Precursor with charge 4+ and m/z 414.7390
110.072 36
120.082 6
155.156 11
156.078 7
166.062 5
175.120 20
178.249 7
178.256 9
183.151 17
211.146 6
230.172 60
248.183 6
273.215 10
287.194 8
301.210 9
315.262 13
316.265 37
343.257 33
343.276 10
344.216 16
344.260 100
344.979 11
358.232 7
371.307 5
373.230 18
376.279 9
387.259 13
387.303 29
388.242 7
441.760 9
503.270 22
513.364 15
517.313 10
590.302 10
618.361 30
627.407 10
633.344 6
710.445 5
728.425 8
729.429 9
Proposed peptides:
1. [TMT6plex]-TGDSAIHPRLGFR (confidence 99%)
Mods: a TMT 6/10/11-plex tag on the N-terminus; Precursor mass error: +9.8 ppm; Share of listed intensity explained: 30%; Bonds covered: 6 of 12; Protein match: 3-chloro-4-hydroxyphenylacetate reductive dehalogenase (cprA, P81594); Residues: 292-304
Peak annotations:
  230.172 intact tag
  110.072 imm. H
  503.270 b3
  175.120 y1
  373.230 y6 2+
  590.302 b4
  441.760 y7 2+
  728.425 y6-NH3
  388.242 b2
  120.082 imm. F

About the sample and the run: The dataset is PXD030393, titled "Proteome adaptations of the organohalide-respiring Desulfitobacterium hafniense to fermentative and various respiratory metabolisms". The material is from Desulfitobacterium hafniense DCB-2. Sample conditions: strain: DCB-2; material: cells; extract: OFF-Gel peptide fraction; fraction: 05. The digest was prepared with trypsin. Mass spectrometer Orbitrap Fusion Lumos, fragmentation HCD.